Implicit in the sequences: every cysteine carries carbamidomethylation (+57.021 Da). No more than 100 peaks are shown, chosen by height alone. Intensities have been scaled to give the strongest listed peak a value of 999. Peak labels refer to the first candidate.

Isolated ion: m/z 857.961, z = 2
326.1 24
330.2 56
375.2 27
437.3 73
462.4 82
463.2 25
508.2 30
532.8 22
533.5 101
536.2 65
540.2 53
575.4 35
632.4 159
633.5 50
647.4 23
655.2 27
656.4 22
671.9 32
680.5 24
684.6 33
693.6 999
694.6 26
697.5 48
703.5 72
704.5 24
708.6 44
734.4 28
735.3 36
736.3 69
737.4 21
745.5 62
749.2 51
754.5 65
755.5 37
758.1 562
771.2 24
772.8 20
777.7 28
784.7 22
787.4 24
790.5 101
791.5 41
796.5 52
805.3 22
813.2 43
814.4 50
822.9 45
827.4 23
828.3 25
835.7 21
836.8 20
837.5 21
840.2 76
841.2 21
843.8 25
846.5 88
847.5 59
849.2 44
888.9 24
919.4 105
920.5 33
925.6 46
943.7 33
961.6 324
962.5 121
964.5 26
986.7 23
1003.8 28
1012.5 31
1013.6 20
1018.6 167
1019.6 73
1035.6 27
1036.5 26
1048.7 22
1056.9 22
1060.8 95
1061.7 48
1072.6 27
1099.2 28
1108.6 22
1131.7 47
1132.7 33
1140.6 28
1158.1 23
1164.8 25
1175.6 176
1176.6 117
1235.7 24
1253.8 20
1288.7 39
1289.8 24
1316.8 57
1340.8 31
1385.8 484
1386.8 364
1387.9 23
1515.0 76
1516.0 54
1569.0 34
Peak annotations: 693.6: y13++, 758.1: y14++, 1385.8: y13+, 1386.8: y13+ isotope, 961.6: y9+, 1175.6: y11+, 632.4: y6+, 962.5: y9+ isotope, 1176.6: y11+ isotope, 533.5: y5+, 1060.8: y10+, 846.5: y8+, 462.4: y4+, 1515.0: y14+, 754.5: b7+, 745.5: y7+, 847.5: y8+ isotope, 330.2: b3+, 1516.0: y14+ isotope, 633.5: y6+ isotope, 1061.7: y10+ isotope, 1288.7: y12+, 755.5: b7+ isotope, 1569.0: b15+, 1340.8: b13+, 375.2: y3+, 1164.8: b11-H2O+, 463.2: y4+ isotope, 1235.7: b12-H2O+, 1289.8: y12+ isotope, 1253.8: b12+
Rank 1: TVQ[+0.9840]PIDVDTIVASVEK (prob. 0.99)
Molecular formula: C75H127N17O28
Share of listed intensity explained: 63%
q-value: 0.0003
Observed mass: 1713.907 Da

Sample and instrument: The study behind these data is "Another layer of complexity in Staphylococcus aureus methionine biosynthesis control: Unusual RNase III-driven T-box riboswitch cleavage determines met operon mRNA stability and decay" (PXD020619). The sample material stems from Staphylococcus aureus subsp. aureus str. Newman. Experimental condition: strain: Newman; material: cells; medium: chemically defined medium without methionine; treatment: methionine addition after methionine deprivation; dose: 10 mM methionine; time: 240 min after methionine addition; method: Orbitrap Elite, label-free. The digesting enzyme was trypsin. Fragmented using CID. Fragment tolerance: 0.5 m/z.